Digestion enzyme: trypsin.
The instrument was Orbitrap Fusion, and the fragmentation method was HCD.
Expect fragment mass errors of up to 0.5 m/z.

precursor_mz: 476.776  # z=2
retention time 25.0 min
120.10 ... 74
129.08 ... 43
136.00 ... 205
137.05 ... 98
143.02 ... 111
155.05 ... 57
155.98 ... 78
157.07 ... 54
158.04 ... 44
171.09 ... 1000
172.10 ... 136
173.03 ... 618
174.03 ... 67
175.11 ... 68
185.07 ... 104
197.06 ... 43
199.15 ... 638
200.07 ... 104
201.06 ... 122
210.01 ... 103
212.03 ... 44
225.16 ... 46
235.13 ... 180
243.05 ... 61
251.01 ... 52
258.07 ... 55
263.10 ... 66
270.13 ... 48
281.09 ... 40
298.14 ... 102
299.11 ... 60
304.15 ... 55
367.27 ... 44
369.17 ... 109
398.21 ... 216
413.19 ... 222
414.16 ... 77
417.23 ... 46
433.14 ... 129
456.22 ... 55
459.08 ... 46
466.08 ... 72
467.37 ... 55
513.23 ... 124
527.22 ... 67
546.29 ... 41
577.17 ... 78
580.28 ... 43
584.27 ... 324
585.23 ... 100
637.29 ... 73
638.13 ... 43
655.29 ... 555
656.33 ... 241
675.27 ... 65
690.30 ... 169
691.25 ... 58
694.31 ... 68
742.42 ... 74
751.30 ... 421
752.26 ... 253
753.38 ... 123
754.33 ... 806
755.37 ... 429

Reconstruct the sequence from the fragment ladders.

Precursor: m/z 476.776; charge: 2+; neutral mass: 951.537 Da.

y series from the C-terminal end, starting value H2O + H+ (19.018):
y? 185.07: +166.05 = residues not identified by this step
y? 299.11: +114.04 = N
y? 398.21: +99.10 = V
y? 513.23: +115.02 = D
y? 584.27: +71.04 = A
y? 655.29: +71.02 = A
y? 754.33: +99.04 = V
MH+ exceeds the last y ion by 198.21, corresponding to a gap (could be P + T, or V + V, in either order)

b series | from N-terminus | start H+ (1.007):
b2 199.15: +198.14 = a gap (could be P + T, or V + V, in either order)
b3 298.14: +98.99 = V
b4 369.17: +71.03 = A

From these steps alone: [gap 198.14]VAADVN[gap 166.05].

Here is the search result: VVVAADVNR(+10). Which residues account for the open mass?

VV accounts for the 198.14 gap (calc. 198.137).
R(+10) accounts for the 166.05 gap (calc. 166.109).
Its calculated mass is 951.538 Da, and the precursor gives 951.537.

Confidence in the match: confident, 99%
Annotated peaks:
185.07 → y1
299.11 → y2
398.21 → y3
513.23 → y4
584.27 → y5
655.29 → y6
754.33 → y7
199.15 → b2
298.14 → b3
369.17 → b4
281.09 → y2-H2O
171.09 → a2
270.13 → a3
585.23 → y5 iso1
656.33 → y6 iso1
755.37 → y7 iso1